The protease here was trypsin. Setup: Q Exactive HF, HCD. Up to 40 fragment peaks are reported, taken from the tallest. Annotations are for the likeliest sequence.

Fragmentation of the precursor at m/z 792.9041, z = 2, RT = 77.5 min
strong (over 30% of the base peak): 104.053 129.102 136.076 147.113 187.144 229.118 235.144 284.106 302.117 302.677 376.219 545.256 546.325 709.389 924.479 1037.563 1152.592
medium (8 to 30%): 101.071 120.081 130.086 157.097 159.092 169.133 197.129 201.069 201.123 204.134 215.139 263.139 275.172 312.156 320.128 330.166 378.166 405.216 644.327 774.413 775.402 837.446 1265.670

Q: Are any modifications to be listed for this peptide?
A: No, none to report.

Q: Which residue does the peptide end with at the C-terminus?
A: Lysine, written K.

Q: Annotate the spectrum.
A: 101.071 Imm-Q | 104.053 Imm-M | 129.102 y_1-H2O | 130.086 y_1-NH3 | 136.076 Imm-Y | 147.113 y_1 | 187.144 int. TI-CO | 197.129 int. TI-H2O | 201.069 b_2-H2O | 201.123 y_2-NH3 | 215.139 int. TI | 229.118 int. ID | 275.172 y_3 | 302.117 b_3-H2O | 312.156 int. TID-H2O | 320.128 b_3 | 330.166 int. TID | 376.219 y_4 | 546.325 y_6 | 709.389 y_7 | 837.446 y_8 | 924.479 y_9 | 1037.563 y_10 | 1152.592 y_11 | 1265.670 y_12

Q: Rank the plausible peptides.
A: MSTIDLSQYGITGAK (confidence 99%)

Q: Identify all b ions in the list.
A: b3.

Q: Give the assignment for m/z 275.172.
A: Identity of m/z 275.172: y_3 - the last 3 residues (GAK), charge 1+.

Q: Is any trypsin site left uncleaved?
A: No.